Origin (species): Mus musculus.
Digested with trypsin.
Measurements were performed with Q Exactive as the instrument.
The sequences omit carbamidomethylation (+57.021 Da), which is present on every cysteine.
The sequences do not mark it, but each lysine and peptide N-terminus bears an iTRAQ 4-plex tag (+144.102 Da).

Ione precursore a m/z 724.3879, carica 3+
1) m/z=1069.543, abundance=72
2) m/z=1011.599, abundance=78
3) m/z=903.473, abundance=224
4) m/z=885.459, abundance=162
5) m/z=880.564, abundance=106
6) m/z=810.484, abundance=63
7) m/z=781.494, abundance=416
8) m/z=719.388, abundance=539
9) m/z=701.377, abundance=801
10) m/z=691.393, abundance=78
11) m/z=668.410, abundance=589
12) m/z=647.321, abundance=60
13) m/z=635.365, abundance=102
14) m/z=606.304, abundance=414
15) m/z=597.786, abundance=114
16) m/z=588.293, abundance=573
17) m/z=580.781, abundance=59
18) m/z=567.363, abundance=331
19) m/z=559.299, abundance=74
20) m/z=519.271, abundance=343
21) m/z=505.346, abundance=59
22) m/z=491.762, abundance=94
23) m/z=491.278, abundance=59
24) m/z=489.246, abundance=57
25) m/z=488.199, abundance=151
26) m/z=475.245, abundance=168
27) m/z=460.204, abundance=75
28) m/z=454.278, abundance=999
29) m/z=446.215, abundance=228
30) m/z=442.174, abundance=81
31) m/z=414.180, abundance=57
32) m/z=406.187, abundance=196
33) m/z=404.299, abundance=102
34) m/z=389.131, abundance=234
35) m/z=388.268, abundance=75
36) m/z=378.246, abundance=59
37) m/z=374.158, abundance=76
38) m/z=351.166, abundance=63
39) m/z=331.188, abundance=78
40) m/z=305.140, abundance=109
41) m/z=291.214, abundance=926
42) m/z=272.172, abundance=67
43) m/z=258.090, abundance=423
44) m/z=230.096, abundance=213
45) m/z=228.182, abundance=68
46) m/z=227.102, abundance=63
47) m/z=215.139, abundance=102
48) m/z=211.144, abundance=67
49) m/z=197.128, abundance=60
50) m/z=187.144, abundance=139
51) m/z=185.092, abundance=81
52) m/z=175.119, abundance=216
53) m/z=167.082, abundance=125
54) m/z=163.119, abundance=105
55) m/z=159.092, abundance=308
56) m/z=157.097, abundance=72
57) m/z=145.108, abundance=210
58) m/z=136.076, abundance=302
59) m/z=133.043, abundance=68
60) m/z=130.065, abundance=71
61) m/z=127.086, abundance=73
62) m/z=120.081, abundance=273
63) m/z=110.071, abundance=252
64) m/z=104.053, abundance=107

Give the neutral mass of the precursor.
A neutral mass of 2170.142 Da follows from (m/z − 1.00728) × 3.

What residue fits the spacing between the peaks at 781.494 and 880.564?
A residue mass of 99.068, that of valine (V), matches the observed gap of 99.070.

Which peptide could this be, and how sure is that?
CTISLPSPCMVITIYK
Confidence in the match: 99%

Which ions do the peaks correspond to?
{"104.053": "imm(M)", "133.043": "imm(C(cam))", "136.076": "imm(Y)", "145.108": "whole tag", "157.097": "internal PS-CO", "167.082": "internal PS-H2O", "185.092": "internal PS", "187.144": "internal TI-CO", "197.128": "internal TI-H2O", "211.144": "internal LP", "215.139": "internal TI", "230.096": "internal PC-CO", "258.090": "internal PC", "291.214": "y1", "305.140": "b1", "389.131": "internal PCM", "406.187": "b2", "442.174": "internal PSPC", "454.278": "y2", "488.199": "internal PCMV", "491.278": "a3", "519.271": "b3", "567.363": "y3", "588.293": "b4-H2O", "606.304": "b4", "668.410": "y4", "691.393": "a5", "701.377": "b5-H2O", "719.388": "b5", "781.494": "y5", "880.564": "y6", "885.459": "b7-H2O", "903.473": "b7", "1011.599": "y7"}